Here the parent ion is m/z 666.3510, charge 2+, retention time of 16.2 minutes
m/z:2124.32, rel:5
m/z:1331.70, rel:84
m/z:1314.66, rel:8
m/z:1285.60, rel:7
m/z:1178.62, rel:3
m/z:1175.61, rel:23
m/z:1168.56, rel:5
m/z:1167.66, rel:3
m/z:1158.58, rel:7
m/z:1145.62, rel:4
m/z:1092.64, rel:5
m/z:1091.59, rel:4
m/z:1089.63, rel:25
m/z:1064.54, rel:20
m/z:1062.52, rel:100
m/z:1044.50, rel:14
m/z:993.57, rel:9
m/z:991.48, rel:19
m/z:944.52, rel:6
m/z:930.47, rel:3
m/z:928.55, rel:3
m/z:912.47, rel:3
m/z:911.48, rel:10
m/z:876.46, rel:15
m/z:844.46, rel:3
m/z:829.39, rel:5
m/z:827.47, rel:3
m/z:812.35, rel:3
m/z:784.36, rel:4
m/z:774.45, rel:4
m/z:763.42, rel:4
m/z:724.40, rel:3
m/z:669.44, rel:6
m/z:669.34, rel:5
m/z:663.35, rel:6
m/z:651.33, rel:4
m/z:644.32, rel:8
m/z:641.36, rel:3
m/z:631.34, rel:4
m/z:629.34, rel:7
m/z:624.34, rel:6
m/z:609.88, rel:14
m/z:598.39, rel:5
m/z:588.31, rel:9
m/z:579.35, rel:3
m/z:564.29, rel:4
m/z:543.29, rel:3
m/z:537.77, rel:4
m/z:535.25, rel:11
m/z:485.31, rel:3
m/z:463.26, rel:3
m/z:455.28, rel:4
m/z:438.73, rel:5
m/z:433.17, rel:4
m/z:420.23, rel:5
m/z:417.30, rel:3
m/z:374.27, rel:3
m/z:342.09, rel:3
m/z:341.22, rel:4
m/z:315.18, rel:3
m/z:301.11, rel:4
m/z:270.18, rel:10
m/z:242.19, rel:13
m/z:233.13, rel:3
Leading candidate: [Carbamidomethyl]-VIADNVKDWSK
ID confidence: good, 85%
Molecular formula: C59H94N16O19
Error: -0.5 ppm
Cleavages seen: 7 of 10
Precursor neutral mass: 1330.687 Da
Marked peaks: 420.23 y3 | 535.25 y4 | 663.35 y5 | 876.46 y7 | 438.73 y7^2 | 991.48 y8 | 1062.52 y9 | 1175.61 y10 | 588.31 y10^2 | 270.18 b2 | 341.22 b3 | 1044.50 y9-H2O | 1158.58 y10-NH3 | 1168.56 b10-NH3 | 242.19 a2 | 1331.70 parent

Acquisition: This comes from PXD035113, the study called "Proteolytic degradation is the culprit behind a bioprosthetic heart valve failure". The material is from Homo sapiens. Digestion of the proteins employed trypsin. Note that the instrument was maXis.